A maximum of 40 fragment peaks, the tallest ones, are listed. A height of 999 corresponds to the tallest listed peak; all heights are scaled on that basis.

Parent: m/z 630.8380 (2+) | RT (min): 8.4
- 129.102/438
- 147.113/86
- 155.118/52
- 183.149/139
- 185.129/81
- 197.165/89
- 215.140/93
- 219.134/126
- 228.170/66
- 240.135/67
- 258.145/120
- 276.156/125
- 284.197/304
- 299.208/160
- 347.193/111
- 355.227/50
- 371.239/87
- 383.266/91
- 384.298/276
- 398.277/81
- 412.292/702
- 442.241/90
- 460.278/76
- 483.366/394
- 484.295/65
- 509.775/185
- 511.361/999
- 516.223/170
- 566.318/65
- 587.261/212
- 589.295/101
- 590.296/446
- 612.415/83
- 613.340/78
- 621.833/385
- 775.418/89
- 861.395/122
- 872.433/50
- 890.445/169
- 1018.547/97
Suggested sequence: EIKDGTEVIEK
Confidence in the match: near certain
Calculated monoisotopic mass: 1259.6609 Da; Explained intensity: 26%; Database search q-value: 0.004; Specificity: one end was not made by the enzyme
Peak labels: 129.102 (y1-H2O); 147.113 (y1); 215.140 (a2); 258.145 (y2-H2O); 276.156 (y2); 509.775 (y9++); 566.318 (y10++); 621.833 (parent-H2O++); 775.418 (y7); 872.433 (b8); 890.445 (y8); 1018.547 (y9)

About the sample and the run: Experimental condition: organism: Desulfofundulus kuznetsovii; strain: TPOSR; material: cells; genotype: wild type; treatment: electron donor: lactate (control); dose: 20 mM; time: mid-exponential phase; setting: 55 °C. The enzyme used for digestion was trypsin. MS2 spectra: HCD, acquired on Orbitrap Exploris 480.